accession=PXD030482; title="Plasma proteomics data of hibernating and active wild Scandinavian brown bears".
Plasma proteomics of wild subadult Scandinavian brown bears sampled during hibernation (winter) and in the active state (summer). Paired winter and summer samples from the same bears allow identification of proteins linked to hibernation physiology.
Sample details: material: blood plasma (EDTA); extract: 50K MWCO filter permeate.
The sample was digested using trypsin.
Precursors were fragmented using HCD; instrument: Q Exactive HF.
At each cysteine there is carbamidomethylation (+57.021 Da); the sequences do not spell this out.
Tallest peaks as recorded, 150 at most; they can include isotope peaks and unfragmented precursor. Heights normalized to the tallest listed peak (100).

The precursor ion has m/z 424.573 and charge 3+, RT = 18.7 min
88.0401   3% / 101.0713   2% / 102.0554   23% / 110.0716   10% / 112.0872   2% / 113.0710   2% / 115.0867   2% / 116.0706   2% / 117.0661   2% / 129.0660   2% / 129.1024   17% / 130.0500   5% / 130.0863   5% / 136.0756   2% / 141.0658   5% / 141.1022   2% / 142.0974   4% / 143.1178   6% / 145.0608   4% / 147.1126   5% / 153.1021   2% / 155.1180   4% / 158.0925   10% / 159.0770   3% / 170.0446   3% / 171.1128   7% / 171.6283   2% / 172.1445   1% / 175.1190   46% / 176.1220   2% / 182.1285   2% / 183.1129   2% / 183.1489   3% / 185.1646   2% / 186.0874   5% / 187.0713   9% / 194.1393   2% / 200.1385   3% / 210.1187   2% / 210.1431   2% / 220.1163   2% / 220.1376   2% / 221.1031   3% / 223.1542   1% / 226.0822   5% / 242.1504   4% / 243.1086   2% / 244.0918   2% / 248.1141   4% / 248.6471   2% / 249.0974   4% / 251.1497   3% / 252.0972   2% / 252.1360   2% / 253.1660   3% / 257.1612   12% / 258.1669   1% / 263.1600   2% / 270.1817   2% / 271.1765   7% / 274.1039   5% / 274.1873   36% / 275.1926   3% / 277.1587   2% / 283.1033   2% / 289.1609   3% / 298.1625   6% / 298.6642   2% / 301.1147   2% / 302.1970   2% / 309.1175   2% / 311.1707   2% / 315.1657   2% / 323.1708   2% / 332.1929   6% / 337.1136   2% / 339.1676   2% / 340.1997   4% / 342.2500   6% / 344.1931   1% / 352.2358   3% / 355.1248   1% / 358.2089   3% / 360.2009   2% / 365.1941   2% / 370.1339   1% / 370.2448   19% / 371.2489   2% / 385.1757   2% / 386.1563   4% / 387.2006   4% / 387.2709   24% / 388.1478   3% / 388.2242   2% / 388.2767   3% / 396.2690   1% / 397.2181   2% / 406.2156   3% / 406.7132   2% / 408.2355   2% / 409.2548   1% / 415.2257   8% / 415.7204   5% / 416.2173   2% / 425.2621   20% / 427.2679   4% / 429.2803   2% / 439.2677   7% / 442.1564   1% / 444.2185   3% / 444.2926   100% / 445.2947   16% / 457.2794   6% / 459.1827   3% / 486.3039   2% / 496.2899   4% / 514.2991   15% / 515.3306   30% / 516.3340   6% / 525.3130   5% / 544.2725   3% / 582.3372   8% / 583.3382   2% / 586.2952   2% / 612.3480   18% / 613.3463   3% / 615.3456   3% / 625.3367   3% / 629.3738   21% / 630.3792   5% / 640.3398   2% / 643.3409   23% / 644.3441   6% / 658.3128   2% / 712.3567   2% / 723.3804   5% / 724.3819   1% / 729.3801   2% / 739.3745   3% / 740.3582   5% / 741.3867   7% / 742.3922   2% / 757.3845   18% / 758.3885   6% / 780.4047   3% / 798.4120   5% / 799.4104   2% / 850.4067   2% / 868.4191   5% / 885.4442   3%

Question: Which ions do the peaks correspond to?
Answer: 175.12 is y1, 274.19 is y2, 387.27 is y3, 194.14 is y3++, 444.29 is y4, 515.33 is y5, 629.37 is y6, 200.14 is b2, 271.18 is b3, 370.24 is b4, 457.28 is b5, 514.30 is b6, 643.34 is b7, 757.38 is b8, 885.44 is b10, 158.09 is y1-NH3, 257.16 is y2-NH3, 427.27 is y4-NH3, 612.35 is y6-NH3, 741.39 is y7-NH3, 798.41 is y8-NH3, 182.13 is b2-H2O, 183.11 is b2-NH3, 253.17 is b3-H2O, 352.24 is b4-H2O, 439.27 is b5-H2O, 220.14 is b5-H2O++, 496.29 is b6-H2O, 248.65 is b6-H2O++, 625.34 is b7-H2O, 739.37 is b8-H2O, 740.36 is b8-NH3, 868.42 is b10-NH3, 172.14 is a2, 342.25 is a4, 429.28 is a5, 486.30 is a6, 615.35 is a7, 101.07 is internal AG-CO, 117.07 is internal SG-CO, 129.07 is internal AG, 143.12 is internal AV-CO, 145.06 is internal SG, 159.08 is internal GE-CO, 171.11 is internal AV, 186.09 is internal NA, 187.07 is internal GE, 226.08 is internal EN-H2O, 242.15 is internal AAV, 243.11 is internal NAG, 244.09 is internal EN, 270.18 is internal GLV, 274.10 is internal SGE, 283.10 is internal GEN-H2O, 301.11 is internal GEN, 315.17 is internal AVSG, 388.15 is internal SGEN, 102.06 is immonium E, 112.09 is immonium R-NH3, 176.12 is y1 isotope, 258.17 is y2-NH3 isotope, 275.19 is y2 isotope, 371.25 is b4 isotope, 388.28 is y3 isotope, 445.29 is y4 isotope, 516.33 is y5 isotope, 613.35 is y6-NH3 isotope, 630.38 is y6 isotope, 644.34 is b7 isotope, 742.39 is y7-NH3 isotope, 758.39 is b8 isotope, 799.41 is y8-NH3 isotope

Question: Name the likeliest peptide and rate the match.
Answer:
- KAAVSGENAGLVR: 99%

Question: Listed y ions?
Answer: y1, y2, y3, y4, y5 and y6.

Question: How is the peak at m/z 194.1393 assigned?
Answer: The annotation at m/z 194.1393 is y3++, which stands for the last 3 residues (LVR), charge 2+.

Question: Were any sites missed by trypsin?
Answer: 1 skipped, after K1.